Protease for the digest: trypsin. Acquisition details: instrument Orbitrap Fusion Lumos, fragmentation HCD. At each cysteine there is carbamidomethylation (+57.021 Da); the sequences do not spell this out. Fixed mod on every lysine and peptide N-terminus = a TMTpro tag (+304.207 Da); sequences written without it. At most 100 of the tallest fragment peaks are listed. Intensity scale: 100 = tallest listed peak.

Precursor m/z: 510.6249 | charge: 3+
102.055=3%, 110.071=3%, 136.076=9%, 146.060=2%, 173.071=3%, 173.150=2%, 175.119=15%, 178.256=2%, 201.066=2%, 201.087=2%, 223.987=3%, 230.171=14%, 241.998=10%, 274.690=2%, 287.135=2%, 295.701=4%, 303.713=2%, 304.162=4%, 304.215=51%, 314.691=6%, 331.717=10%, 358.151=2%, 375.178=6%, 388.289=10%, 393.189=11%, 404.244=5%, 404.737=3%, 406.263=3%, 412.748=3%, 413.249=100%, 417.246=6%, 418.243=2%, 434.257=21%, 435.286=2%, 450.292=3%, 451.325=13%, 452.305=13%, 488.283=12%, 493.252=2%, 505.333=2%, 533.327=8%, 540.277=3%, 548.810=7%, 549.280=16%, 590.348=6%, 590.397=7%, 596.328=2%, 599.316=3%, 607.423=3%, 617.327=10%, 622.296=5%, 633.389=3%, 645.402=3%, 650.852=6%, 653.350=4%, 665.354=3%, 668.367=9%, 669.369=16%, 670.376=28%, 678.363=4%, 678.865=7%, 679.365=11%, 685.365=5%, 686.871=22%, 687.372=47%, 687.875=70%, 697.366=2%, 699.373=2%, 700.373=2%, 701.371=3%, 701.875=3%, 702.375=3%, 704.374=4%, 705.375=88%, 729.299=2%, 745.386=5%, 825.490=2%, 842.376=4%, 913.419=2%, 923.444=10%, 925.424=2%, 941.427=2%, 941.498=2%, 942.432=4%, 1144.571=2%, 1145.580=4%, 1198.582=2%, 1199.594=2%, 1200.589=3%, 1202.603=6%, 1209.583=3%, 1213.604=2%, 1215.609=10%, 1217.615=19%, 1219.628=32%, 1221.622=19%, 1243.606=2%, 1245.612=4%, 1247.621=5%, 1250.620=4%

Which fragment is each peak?
- y1 +K, 451.325
- y2 +R, 607.423
- y2++, 304.215
- y3 +W[+31.9898], 825.490
- y3++, 413.249
- y6++ +VGD, 548.810
- b1 +E, 434.257
- b2 +V, 533.327
- b3 +G, 590.348
- b4 +D, 705.375
- b5 +W[+31.9898], 923.444
- b6++ +R, 540.277
- y2-NH3, 590.397
- y2-NH3++, 295.701
- y3-NH3++, 404.737
- a1, 406.263
- a2, 505.333
- int W[+31.9898]R, 375.178
- immonium E, 102.055

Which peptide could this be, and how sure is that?
EVGDW[+31.9898]RK (high, 90%)

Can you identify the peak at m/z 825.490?
That's y3 at m/z 825.490, in other words the last 3 residues (WRK), charge 1+.

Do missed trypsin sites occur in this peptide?
Missed after R6; count 1.

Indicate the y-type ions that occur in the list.
y1, y2, y3 and y6.